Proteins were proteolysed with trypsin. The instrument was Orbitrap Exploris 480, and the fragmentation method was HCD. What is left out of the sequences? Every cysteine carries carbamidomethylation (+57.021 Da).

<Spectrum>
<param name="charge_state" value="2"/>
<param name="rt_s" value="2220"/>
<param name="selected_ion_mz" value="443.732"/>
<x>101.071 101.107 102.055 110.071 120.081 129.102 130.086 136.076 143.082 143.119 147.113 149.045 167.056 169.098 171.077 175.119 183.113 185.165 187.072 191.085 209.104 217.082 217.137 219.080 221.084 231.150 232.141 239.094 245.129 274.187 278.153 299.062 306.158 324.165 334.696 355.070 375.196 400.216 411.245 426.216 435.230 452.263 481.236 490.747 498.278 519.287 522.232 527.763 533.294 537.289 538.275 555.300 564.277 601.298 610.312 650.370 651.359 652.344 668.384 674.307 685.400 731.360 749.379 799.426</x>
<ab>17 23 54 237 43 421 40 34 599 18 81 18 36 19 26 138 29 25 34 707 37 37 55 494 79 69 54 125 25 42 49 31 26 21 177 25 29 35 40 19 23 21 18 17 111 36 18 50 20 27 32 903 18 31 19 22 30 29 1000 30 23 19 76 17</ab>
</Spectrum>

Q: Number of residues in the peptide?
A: The peptide has 8 residues.

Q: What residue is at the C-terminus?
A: R (arginine).

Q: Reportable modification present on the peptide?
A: No, none.

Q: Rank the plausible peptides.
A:
1) SMLGSHVR: 99%

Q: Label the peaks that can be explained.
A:
  668.384 y6
  555.300 y5
  191.085 a2
  219.080 b2
  110.071 Imm-H
  334.696 y6^2+
  175.119 y1
  498.278 y4
  278.153 y5^2+
  274.187 y2
  411.245 y3
  400.216 y7^2+
  538.275 y5-NH3
  651.359 y6-NH3
  537.289 y5-H2O
  306.158 internal SHV-H2O
  650.370 y6-H2O
  324.165 internal SHV
  799.426 y7

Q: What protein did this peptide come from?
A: Galactosyl transferase (pssJ, Q1MD41, Rhizobium johnstonii), residues 186 to 193 (not unique: other genes encoding it, 15).

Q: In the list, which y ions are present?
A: y1, y2, y3, y4, y5, y6 and y7.